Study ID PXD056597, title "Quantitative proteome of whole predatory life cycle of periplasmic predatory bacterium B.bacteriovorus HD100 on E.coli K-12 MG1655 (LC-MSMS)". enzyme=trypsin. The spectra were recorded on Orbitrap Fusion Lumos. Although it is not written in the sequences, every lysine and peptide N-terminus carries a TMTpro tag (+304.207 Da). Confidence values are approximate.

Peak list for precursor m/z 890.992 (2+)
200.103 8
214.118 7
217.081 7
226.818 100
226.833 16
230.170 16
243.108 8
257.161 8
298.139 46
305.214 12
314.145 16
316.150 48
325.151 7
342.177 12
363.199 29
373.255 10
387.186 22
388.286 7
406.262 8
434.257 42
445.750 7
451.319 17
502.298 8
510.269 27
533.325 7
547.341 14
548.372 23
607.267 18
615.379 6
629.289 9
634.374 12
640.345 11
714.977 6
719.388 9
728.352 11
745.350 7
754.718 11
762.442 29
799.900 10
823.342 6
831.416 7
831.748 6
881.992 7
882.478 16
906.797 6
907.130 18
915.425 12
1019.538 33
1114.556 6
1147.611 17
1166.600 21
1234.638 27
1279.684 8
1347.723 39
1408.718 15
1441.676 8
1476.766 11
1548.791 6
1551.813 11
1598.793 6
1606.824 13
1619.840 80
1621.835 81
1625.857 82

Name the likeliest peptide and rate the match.
ELSQQEFIEVVR
Probability correct: 0.99

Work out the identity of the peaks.
y2-NH3 257.161
intact tag 305.214
y3 373.255
a1 406.262
b1 434.257
y4 502.298
b2 547.341
y5 615.379
b3 634.374
parent-H2O++ 881.992
parent-NH3++ 882.478
b6 1019.538
y9 1147.611
b7 1166.600
y10 1234.638
b8 1279.684
y11 1347.723
b9 1408.718

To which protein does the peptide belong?
Acriflavin resistance protein (acrF, Q6MPG6), residues 633 to 644.